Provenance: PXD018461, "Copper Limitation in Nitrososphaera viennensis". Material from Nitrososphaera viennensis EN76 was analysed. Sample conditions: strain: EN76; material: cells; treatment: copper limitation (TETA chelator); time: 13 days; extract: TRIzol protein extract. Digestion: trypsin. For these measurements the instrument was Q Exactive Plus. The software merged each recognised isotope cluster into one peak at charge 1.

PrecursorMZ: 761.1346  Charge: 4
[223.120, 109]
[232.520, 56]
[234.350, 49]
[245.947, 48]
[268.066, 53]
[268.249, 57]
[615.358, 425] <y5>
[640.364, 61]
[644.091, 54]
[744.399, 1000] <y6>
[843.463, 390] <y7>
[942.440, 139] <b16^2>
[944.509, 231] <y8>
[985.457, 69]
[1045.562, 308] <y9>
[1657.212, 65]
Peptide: AQHEAEVKELMHYMSVLTTVENNLVR [0.60]